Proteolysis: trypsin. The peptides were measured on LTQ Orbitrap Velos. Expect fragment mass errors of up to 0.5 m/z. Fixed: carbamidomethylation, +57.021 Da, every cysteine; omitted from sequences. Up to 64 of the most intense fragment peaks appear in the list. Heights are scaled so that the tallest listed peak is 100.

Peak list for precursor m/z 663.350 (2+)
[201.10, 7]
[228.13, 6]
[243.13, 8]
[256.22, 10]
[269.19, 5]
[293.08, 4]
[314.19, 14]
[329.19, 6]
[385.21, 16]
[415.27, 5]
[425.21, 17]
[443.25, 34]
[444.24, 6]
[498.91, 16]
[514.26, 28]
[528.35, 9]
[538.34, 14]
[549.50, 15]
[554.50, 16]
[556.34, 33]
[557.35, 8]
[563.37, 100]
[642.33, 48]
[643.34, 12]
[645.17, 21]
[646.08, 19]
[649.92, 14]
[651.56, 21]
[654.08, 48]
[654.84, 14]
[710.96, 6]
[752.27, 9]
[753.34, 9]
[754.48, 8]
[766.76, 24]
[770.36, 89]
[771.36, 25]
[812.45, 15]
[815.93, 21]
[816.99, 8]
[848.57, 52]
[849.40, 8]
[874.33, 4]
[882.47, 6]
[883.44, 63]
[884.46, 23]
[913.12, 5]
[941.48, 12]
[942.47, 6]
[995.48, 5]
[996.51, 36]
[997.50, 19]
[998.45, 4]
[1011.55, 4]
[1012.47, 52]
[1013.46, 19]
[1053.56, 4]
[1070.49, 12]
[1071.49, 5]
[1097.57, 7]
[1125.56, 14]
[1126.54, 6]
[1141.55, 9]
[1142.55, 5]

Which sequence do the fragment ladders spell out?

The uncharged mass of the precursor at m/z 663.350 (2+) is 1324.685 Da.

y-ion series, C-terminus onward, starting at 19.018 (water plus a proton):
y ion 256.22: +237.20 = a gap of unknown composition
y ion 385.21: +128.99 = E
y ion 514.26: +129.05 = E
y ion 642.33: +128.07 = K/Q
y ion 770.36: +128.03 = K/Q
y ion 883.44: +113.08 = L/I
y ion 1012.47: +129.03 = E
y ion 1125.56: +113.09 = L/I
Beyond the last y ion, up to the whole peptide (MH+): 200.13 = a gap that fits A + E, or L/I + S, or T + V (order open)

Beginning at a proton (1.007), read the b ions from the N-terminus:
b2 201.10: +200.09 = a gap that fits A + E, or L/I + S, or T + V (order open)
b3 314.19: +113.09 = L/I
b4 443.25: +129.06 = E
b5 556.34: +113.09 = L/I
b7 812.45: +256.11 = maybe K/Q + K/Q
b8 941.48: +129.03 = E
b9 1070.49: +129.01 = E
b10 1141.55: +71.06 = A
Remaining mass between the last b ion and MH+ - H2O: 166.13 = a gap of unknown composition

From these steps alone: <200.09>LEL(K/Q)(K/Q)EEA<166.13>. Mass does not tell L from I, so L stands for either.

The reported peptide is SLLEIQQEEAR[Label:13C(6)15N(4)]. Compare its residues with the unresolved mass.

Gap 200.09 -> SL (200.116)
Gap 166.13 -> R[Label:13C(6)15N(4)] (166.109)
Total: 1324.686 Da calculated, 1324.685 Da from the precursor.

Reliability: 0.99
Ions assigned: b2 201.10 | y2 256.22 | b3 314.19 | y3 385.21 | a4 415.27 | b4-H2O 425.21 | b4 443.25 | b4 isotope 444.24 | y4 514.26 | a5 528.35 | b5-H2O 538.34 | b5 556.34 | b5 isotope 557.35 | y9++ 563.37 | y5 642.33 | y5 isotope 643.34 | precursor-H2O++ 654.08 | y6-NH3 753.34 | y6 770.36 | y6 isotope 771.36 | b7 812.45 | y7 883.44 | y7 isotope 884.46 | b8 941.48 | b8 isotope 942.47 | y8-NH3 995.48 | y8 1012.47 | y8 isotope 1013.46 | b9-NH3 1053.56 | b9 1070.49 | b9 isotope 1071.49 | y9 1125.56 | y9 isotope 1126.54 | b10 1141.55 | b10 isotope 1142.55